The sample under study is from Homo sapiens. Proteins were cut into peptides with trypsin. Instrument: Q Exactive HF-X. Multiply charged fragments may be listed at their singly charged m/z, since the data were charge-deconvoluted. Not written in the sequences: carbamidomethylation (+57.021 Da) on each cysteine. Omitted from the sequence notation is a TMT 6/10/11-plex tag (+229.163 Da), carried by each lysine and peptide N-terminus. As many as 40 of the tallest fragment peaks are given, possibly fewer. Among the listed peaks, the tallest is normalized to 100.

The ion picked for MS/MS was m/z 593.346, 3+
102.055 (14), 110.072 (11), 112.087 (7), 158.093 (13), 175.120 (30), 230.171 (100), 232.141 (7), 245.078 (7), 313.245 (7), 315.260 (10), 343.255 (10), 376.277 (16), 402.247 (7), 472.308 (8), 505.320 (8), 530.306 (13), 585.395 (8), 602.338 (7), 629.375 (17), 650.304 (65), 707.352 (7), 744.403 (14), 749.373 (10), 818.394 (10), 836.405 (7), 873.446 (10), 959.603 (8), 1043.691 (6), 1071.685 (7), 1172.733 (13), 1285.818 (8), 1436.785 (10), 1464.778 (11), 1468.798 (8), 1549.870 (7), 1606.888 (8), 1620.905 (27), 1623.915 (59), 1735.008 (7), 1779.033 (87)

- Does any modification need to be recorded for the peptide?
  No.

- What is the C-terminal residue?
  Residue: arginine (R).

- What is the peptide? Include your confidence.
  IEEKITLTCGR, probability 99%

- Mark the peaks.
  230.17 is tag ion | 175.12 is y1 | 102.06 is imm E | 1172.73 is b6 | 158.09 is y1-NH3 | 315.26 is a1 | 343.26 is b1 | 1285.82 is b7 | 112.09 is imm R-NH3 | 707.35 is y6 | 1071.69 is b5 | 232.14 is y2 | 1043.69 is a5

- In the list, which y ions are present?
  y1, y2 and y6.

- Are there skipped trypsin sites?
  Yes: after K4 (1 in all).

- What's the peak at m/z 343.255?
  The m/z 343.255 peak is b1, meaning the first residue (I), charge 1+.

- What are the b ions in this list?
  b1, b5, b6 and b7.